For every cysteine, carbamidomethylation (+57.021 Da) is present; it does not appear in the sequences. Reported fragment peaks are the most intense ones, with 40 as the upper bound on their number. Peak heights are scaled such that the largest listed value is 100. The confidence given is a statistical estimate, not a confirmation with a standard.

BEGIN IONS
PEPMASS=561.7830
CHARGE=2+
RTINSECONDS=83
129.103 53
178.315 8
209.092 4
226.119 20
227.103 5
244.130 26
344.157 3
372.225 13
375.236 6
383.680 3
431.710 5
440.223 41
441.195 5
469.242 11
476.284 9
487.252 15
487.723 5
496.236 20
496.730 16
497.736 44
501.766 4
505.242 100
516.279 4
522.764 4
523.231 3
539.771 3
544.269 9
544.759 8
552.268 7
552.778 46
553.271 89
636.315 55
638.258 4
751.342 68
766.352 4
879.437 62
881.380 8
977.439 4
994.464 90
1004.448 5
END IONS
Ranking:
* KDKN(deam)CTSRL (0.99)
Mods: deamidation on N4
Molecular formula: C44H79N15O17S
Calculated mass: 1121.5499 Da
Mass error: +1.4 ppm
Backbone bonds with an ion: 7 of 8
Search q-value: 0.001
Taxon: Homo sapiens
Assigned peaks: b2-18 (226.12); b2-17 (227.10); b2 (244.13); b3 (372.23); y3 (375.24); y7-17(2+) (431.71); y7(2+) (440.22); b4-18 (469.24); y4 (476.28); b4 (487.25); b8-17(2+) (487.72); b8(2+) (496.24); y8(2+) (497.74); p-18(2+) (552.78); p-17(2+) (553.27); y5 (636.32); y6 (751.34); y7 (879.44); y8-17 (977.44); y8 (994.46)

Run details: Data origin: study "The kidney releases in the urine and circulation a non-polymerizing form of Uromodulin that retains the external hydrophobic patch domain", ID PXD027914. This sample is of Homo sapiens origin. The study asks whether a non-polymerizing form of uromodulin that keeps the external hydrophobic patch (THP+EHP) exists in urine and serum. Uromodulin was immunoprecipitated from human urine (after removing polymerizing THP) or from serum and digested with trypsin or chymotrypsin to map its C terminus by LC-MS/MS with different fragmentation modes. Sample details: method: Orbitrap Fusion Lumos, chymotrypsin digest, EThcD. Cleavage enzyme: chymotrypsin. Fragmentation was done with HCD.